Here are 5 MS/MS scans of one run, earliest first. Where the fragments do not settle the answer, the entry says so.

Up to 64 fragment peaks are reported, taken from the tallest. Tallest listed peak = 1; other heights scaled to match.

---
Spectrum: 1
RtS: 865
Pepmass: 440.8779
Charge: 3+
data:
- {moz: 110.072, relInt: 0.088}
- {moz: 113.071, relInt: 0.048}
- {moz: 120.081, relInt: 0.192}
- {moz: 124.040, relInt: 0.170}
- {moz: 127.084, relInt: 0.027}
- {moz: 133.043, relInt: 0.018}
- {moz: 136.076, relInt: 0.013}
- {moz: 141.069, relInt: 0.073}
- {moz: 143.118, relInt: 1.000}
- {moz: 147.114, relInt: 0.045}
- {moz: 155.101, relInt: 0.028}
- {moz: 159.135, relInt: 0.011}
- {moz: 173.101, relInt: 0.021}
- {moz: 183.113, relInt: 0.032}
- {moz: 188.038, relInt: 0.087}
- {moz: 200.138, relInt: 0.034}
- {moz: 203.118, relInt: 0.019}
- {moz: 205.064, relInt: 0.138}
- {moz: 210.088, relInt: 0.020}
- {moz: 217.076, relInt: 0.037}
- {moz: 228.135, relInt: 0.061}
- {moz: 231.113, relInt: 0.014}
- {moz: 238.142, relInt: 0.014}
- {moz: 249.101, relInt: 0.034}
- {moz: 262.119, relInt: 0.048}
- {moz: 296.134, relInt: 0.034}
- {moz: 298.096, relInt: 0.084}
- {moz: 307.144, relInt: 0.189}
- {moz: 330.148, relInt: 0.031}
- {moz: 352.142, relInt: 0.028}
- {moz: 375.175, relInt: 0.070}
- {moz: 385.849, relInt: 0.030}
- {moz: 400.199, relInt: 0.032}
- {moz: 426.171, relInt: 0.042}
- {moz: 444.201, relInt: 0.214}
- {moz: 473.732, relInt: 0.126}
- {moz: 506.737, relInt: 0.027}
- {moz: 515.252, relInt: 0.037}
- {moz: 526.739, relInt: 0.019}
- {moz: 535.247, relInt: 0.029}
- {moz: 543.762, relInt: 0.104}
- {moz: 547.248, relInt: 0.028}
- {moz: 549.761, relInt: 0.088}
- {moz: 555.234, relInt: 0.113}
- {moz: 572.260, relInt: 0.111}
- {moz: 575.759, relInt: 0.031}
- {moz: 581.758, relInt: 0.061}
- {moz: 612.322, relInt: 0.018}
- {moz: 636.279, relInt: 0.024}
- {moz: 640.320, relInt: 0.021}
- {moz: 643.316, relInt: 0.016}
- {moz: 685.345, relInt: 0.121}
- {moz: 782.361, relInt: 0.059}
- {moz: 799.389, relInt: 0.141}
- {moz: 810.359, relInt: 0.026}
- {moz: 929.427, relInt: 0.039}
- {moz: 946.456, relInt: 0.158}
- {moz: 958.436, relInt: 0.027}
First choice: (+57.02)-LGM(+15.99)FNIQHC(+57.02)K
Estimated probability: 0.90
Other candidates: none in contention
PTMs: carbamidomethylation on the N-terminus, oxidation on M3 and carbamidomethylation on C9 | Precursor mass error: +0.3 ppm | Bond coverage: 9 of 9 | Taxon: Homo sapiens
Fragment ions: [(110.072, "immonium H"), (120.081, "immonium F"), (133.043, "immonium C(cam)"), (143.118, "a1"), (147.114, "y1"), (200.138, "a2"), (205.064, "internal GM(+15.99)"), (228.135, "b2"), (262.119, "internal FN"), (298.096, "internal HC(+57.02)"), (307.144, "y2"), (375.175, "b3"), (400.199, "y6(2+)"), (444.201, "y3"), (473.732, "y7(2+)"), (515.252, "y8-64(2+)"), (543.762, "y9-64(2+)"), (547.248, "y8(2+)"), (555.234, "y4-17"), (572.260, "y4"), (575.759, "y9(2+)"), (636.279, "b5"), (685.345, "y5"), (782.361, "y6-17"), (799.389, "y6"), (929.427, "y7-17"), (946.456, "y7")]

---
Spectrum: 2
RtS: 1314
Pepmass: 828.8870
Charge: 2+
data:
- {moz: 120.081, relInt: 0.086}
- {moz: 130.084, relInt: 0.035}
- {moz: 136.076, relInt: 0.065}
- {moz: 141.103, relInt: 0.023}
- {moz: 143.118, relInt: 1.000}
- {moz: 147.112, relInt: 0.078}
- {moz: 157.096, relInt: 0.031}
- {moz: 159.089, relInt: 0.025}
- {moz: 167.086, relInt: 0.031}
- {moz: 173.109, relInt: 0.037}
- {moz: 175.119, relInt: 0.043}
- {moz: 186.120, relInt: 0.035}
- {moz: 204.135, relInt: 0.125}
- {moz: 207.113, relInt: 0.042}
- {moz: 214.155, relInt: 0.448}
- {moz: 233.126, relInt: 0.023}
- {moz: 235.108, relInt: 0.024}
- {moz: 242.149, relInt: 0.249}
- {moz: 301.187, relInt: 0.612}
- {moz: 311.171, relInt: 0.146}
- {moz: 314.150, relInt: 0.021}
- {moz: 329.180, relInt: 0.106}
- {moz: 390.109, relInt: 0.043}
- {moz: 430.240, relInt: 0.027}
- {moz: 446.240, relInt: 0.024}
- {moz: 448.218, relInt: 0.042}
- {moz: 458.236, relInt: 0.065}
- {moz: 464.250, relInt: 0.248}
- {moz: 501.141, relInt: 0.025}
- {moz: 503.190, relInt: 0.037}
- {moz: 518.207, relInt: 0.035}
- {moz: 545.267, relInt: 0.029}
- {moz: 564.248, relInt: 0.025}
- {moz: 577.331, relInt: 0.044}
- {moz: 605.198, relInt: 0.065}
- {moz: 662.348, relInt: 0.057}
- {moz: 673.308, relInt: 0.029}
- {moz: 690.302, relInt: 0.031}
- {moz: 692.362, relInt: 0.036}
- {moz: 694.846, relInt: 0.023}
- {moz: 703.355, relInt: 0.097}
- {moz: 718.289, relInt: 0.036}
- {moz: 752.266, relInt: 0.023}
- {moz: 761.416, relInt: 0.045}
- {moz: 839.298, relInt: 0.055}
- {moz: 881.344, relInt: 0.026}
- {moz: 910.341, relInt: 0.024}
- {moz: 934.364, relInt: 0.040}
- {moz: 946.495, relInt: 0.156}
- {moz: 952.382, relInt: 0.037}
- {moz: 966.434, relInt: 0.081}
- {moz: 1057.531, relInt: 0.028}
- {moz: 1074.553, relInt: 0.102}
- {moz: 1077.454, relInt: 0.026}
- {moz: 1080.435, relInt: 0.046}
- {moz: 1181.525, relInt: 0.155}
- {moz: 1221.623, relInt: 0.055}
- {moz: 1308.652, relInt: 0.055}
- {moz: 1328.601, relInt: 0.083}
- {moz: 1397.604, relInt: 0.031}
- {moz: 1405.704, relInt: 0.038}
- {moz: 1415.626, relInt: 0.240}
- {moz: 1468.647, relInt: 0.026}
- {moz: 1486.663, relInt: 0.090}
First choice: (+57.02)-IASFSQNC(+57.02)DIYPGK
Estimated probability: 0.80
Other candidates: other (prob. 0.20)
Fragment ions: [(120.081, "immonium F"), (130.084, "y1-17"), (136.076, "immonium Y"), (143.118, "a1"), (147.112, "y1"), (204.135, "y2"), (207.113, "internal SF-28"), (214.155, "a2"), (235.108, "internal SF"), (242.149, "b2"), (301.187, "y3"), (311.171, "b3-18"), (329.180, "b3"), (390.109, "internal NC(+57.02)D"), (446.240, "y4-18"), (458.236, "b4-18"), (464.250, "y4"), (503.190, "internal NC(+57.02)DI"), (545.267, "b5-18"), (577.331, "y5"), (692.362, "y6"), (966.434, "y8"), (1077.454, "y9-17"), (1080.435, "b9"), (1181.525, "y10"), (1328.601, "y11"), (1397.604, "y12-18"), (1415.626, "y12"), (1468.647, "y13-18"), (1486.663, "y13")]

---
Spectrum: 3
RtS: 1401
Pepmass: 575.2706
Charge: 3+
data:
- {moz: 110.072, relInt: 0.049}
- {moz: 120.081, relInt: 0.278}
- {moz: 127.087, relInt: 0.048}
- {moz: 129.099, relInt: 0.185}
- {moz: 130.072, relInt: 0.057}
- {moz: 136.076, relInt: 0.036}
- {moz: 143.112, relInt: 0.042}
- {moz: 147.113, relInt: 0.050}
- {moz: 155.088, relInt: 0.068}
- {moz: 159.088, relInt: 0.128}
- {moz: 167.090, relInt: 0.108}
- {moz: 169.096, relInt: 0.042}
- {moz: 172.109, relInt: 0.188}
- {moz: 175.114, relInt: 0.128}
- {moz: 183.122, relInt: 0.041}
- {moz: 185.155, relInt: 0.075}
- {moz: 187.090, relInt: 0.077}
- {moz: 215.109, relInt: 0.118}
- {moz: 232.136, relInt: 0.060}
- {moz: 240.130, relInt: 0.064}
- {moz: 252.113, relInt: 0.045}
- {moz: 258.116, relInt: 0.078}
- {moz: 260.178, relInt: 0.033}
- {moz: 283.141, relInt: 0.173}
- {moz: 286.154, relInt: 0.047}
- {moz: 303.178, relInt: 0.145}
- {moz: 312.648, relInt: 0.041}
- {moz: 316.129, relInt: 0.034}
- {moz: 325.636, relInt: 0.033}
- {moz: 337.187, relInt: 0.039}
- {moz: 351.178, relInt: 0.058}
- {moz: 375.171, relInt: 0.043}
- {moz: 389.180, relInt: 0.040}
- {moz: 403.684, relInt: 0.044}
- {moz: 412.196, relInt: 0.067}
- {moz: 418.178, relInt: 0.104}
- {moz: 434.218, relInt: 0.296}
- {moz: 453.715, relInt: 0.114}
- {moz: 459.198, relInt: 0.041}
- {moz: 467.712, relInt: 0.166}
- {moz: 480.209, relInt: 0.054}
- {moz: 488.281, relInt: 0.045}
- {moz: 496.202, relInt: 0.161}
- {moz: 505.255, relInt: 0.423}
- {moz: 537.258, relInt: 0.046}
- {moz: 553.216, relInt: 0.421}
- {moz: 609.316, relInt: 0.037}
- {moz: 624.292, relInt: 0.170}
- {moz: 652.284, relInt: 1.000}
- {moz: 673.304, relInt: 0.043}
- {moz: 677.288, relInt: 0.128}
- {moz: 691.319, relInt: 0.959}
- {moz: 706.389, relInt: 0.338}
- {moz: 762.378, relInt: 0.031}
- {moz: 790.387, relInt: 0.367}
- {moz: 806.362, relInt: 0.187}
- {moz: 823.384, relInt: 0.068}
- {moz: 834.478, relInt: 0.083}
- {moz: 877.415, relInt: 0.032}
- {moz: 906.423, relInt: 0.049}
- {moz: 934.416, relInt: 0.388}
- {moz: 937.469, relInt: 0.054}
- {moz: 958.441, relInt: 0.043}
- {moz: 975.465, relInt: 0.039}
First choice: (+57.02)-DWHGVPGQVDAAMAGR
Estimated probability: 0.35
Other candidates: DWH(+57.02)GVPGQVDAAMAGR (prob. 0.30); D(+57.02)WHGVPGQVDAAMAGR (prob. 0.05); other (prob. 0.30)
Fragment ions (top candidate): [(110.072, "immonium H"), (283.141, "internal PGQ"), (286.154, "y3-17"), (303.178, "y3"), (375.171, "b6(2+)"), (403.684, "b7(2+)"), (434.218, "y4"), (459.198, "b8-17(2+)"), (467.712, "b8(2+)"), (505.255, "y5"), (553.216, "b4"), (624.292, "a5"), (652.284, "b5"), (673.304, "y7-18"), (691.319, "y7"), (790.387, "y8"), (806.362, "b7"), (906.423, "a8"), (934.416, "b8"), (958.441, "y10-17"), (975.465, "y10")]

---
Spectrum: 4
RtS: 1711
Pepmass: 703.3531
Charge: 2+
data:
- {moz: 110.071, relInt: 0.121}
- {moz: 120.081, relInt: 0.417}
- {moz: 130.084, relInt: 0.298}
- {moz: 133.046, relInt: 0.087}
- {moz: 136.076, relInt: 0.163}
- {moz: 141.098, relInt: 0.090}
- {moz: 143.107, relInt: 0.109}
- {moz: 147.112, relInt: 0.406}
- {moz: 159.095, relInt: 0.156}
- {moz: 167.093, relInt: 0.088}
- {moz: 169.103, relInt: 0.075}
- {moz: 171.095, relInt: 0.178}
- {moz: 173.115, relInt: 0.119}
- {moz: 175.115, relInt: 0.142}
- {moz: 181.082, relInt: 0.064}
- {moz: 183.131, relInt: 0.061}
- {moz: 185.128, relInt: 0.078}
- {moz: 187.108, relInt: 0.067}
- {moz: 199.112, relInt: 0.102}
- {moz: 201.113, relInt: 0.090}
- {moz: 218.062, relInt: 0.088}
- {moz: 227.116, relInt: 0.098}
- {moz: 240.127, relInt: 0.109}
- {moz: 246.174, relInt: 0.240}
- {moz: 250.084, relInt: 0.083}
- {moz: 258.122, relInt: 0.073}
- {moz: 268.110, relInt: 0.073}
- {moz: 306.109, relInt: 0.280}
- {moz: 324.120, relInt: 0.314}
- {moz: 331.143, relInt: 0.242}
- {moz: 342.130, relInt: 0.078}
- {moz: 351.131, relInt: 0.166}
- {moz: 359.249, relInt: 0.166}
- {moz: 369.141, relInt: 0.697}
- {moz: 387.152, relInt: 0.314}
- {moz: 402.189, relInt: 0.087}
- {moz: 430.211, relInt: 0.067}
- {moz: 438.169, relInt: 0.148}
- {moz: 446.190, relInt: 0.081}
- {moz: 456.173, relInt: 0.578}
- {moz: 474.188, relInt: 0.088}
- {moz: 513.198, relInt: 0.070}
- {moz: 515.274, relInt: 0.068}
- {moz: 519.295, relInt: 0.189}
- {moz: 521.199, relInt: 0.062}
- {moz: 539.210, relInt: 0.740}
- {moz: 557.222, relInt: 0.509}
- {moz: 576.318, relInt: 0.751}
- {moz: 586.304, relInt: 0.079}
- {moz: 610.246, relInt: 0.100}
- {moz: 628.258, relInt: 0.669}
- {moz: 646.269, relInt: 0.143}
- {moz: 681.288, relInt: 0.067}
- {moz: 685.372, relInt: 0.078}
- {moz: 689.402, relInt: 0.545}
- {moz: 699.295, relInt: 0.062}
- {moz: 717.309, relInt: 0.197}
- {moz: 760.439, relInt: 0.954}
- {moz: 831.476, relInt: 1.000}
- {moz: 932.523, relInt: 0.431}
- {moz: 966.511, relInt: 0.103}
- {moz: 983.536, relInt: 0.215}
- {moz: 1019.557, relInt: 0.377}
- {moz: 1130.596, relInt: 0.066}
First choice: S(-18.01)TSESTAALGC(+57.02)LVK
Estimated probability: 0.25
Other candidates: ST(-18.01)SESTAALGC(+57.02)LVK (prob. 0.25); STSE(-18.01)STAALGC(+57.02)LVK (prob. 0.20); STS(-18.01)ESTAALGC(+57.02)LVK (prob. 0.20)
Fragment ions (top candidate): [(130.084, "y1-17"), (147.112, "y1"), (185.128, "internal AL"), (331.143, "internal LGC(+57.02)"), (369.141, "b4-18"), (387.152, "b4"), (430.211, "internal GC(+57.02)LV"), (446.190, "a5"), (456.173, "b5-18"), (474.188, "b5"), (519.295, "y4"), (557.222, "b6-18"), (576.318, "y5"), (628.258, "b7-18"), (646.269, "b7"), (689.402, "y6"), (699.295, "b8-18"), (717.309, "b8"), (760.439, "y7"), (831.476, "y8"), (932.523, "y9"), (1019.557, "y10"), (1130.596, "y11-18")]

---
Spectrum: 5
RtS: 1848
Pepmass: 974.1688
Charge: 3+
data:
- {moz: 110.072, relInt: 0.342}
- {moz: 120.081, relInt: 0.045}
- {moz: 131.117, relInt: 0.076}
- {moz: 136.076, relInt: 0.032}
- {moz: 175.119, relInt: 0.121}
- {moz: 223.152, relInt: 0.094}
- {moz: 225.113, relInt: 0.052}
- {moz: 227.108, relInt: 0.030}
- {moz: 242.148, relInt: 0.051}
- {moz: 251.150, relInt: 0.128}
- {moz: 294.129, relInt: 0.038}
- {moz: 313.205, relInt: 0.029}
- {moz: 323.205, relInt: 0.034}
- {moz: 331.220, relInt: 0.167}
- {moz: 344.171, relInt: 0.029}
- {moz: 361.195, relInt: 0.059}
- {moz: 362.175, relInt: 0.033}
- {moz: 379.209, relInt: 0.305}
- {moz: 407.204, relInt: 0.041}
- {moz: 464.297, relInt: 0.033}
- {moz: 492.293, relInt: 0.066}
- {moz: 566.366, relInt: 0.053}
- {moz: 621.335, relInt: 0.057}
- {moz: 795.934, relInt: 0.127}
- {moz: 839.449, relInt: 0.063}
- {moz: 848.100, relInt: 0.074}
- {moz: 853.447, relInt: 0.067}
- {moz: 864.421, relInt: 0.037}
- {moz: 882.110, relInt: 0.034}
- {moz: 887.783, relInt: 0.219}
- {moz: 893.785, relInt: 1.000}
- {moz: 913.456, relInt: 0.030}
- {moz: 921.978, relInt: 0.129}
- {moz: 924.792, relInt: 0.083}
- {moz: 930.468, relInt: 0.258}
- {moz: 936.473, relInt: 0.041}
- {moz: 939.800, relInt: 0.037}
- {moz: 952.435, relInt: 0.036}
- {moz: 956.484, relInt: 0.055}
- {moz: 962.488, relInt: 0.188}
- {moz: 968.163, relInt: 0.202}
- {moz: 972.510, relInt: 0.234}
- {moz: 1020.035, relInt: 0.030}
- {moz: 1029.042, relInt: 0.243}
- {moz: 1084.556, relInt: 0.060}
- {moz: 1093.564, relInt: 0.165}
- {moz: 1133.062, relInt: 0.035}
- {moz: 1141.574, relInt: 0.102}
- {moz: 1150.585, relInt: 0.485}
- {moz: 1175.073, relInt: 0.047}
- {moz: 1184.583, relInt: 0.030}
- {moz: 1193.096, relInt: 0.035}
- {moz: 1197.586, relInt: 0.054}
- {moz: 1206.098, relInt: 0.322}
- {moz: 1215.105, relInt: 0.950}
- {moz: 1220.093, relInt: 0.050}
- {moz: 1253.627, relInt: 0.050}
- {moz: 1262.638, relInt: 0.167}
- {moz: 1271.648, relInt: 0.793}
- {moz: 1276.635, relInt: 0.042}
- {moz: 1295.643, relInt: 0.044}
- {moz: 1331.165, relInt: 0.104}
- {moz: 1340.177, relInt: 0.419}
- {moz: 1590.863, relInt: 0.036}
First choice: LQHLENELTHDIITK(+57.02)FLENEDRR
Estimated probability: 0.45
Other candidates: LQHLENELTHDIITKFLENE(+57.02)DRR (prob. 0.10); LQHLENELTHDIITKFLE(+57.02)NEDRR (prob. 0.10); LQHLENELTHDIITKFLENED(+57.02)RR (prob. 0.05); other (prob. 0.30)
Fragment ions (top candidate): [(110.072, "immonium H"), (120.081, "immonium F"), (175.119, "y1"), (242.148, "b2"), (251.150, "internal HL"), (331.220, "y2"), (361.195, "b3-18"), (379.209, "b3"), (464.297, "a4"), (492.293, "b4"), (621.335, "b5"), (795.934, "y12(2+)"), (848.100, "y20(3+)"), (853.447, "y13(2+)"), (864.421, "b7"), (893.785, "y21(3+)"), (913.456, "y7-18"), (936.473, "y22(3+)"), (968.163, "prec-18(3+)"), (1020.035, "y16-18(2+)"), (1029.042, "y16(2+)"), (1084.556, "y17-18(2+)"), (1093.564, "y17(2+)"), (1141.574, "y18-18(2+)"), (1150.585, "y18(2+)"), (1206.098, "y19-18(2+)"), (1215.105, "y19(2+)"), (1262.638, "y20-18(2+)"), (1271.648, "y20(2+)"), (1295.643, "b21(2+)"), (1331.165, "y21-18(2+)"), (1340.177, "y21(2+)"), (1590.863, "y12")]

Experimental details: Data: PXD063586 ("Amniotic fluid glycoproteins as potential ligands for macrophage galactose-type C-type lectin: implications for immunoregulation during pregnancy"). The sample is from Homo sapiens. The sample: material: amniotic fluid. The peptides result from digestion with trypsin. The instrument used was Orbitrap Exploris 480.